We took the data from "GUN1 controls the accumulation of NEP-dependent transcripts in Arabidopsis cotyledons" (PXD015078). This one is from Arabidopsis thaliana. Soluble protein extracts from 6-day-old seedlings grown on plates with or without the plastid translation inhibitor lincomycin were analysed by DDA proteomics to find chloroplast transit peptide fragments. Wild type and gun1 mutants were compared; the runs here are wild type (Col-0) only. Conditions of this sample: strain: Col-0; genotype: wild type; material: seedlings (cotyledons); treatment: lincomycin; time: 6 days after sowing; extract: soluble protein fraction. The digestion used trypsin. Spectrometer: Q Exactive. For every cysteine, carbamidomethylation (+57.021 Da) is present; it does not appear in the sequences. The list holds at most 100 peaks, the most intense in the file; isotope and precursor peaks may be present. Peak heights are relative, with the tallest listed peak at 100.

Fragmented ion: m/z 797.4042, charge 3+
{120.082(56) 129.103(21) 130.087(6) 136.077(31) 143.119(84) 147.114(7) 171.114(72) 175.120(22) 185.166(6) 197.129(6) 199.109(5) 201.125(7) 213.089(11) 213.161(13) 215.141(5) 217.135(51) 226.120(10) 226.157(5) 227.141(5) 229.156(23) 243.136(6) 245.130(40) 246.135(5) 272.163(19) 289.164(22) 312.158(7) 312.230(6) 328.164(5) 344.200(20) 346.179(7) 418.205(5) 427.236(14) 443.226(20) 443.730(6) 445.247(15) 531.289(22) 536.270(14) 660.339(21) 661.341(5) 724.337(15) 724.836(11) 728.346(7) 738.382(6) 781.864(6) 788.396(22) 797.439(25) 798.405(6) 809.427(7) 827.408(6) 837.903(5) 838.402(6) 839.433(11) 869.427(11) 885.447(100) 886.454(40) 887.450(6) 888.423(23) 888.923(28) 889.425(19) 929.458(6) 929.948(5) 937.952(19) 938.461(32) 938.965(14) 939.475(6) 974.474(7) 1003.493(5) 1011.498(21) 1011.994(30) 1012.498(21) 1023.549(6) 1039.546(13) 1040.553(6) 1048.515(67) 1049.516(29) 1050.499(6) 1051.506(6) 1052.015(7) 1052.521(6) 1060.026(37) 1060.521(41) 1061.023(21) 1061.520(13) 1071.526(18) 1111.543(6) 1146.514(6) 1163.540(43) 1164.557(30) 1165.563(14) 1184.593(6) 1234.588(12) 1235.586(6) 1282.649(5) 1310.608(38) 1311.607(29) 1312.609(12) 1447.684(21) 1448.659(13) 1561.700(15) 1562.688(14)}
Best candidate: GITPFVTLNHFDYPQELENR (confidence 0.99)
Modified residues: none
Chemical formula: C109H160N28O33
Theoretical neutral mass: 2389.1703 Da
Mass error: +8.6 ppm
Cleavages seen: 18 of 19
Observed mass: 2389.191 Da
Peak identities:
120.082 → F immonium
136.077 → Y immonium
143.119 → a2
171.114 → b2
175.120 → y1
197.129 → internal IT-H2O
199.109 → internal TP
201.125 → internal VT
215.141 → internal IT
217.135 → internal PF-CO
226.120 → internal PQ
243.136 → internal EL
245.130 → internal PF
246.135 → internal PF isotope
272.163 → b3
289.164 → y2
344.200 → internal PFV
346.179 → internal TPF
418.205 → y3
443.226 → y7++
443.730 → y7++ isotope
445.247 → internal TPFV
531.289 → y4
660.339 → y5
661.341 → y5 isotope
724.337 → y11++
724.836 → y11++ isotope
788.396 → y6
837.903 → y13++
838.402 → y13++ isotope
885.447 → y7
886.454 → y7 isotope
887.450 → y7 2nd isotope
888.423 → y14++
888.923 → y14++ isotope
889.425 → y14++ 2nd isotope
929.458 → y15-NH3++
937.952 → y15++
938.461 → y15++ isotope
938.965 → y15++ 2nd isotope
939.475 → y15++ 3rd isotope
1011.498 → y16++
1011.994 → y16++ isotope
1012.498 → y16++ 2nd isotope
1048.515 → y8
1049.516 → y8 isotope
1060.026 → y17++
1060.521 → y17++ isotope
1061.023 → y17++ 2nd isotope
1061.520 → y17++ 3rd isotope
1146.514 → y9-NH3
1163.540 → y9
1310.608 → y10
1311.607 → y10 isotope
1312.609 → y10 2nd isotope
1447.684 → y11
1561.700 → y12